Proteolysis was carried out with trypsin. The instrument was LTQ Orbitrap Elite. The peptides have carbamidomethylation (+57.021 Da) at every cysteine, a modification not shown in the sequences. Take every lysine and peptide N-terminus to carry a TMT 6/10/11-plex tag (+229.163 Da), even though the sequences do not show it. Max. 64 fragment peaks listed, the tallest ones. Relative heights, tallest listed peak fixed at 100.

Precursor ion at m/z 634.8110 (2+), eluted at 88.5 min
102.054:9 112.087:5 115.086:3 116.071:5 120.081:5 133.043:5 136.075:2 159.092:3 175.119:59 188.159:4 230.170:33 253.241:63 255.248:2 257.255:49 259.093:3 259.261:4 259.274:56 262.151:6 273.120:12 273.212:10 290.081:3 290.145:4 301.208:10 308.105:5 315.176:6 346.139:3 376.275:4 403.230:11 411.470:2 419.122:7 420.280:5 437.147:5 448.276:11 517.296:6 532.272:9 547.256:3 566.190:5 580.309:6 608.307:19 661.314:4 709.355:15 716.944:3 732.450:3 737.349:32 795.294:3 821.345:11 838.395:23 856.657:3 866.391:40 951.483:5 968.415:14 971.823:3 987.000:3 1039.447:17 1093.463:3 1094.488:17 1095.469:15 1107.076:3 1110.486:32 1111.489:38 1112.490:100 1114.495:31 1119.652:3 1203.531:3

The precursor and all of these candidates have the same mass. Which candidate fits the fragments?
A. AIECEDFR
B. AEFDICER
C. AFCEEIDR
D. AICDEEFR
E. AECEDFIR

AFCEEIDR (C).

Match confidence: 0.99
Peak annotations: y1 175.119, y2 290.145, y3 403.230, y4 532.272, y5 661.314, y6 821.345, y7 968.415, b1 301.208, b2 448.276, b3 608.307, b4 737.349, b5 866.391, y2-NH3 273.120, a1 273.212, a2 420.280, a3 580.309, a4 709.355, a5 838.395, internal CEE 419.122, internal FCE 437.147, internal FCEE 566.190, immonium E 102.054, immonium R-NH3 112.087, immonium F 120.081, immonium C(cam) 133.043, whole tag 230.170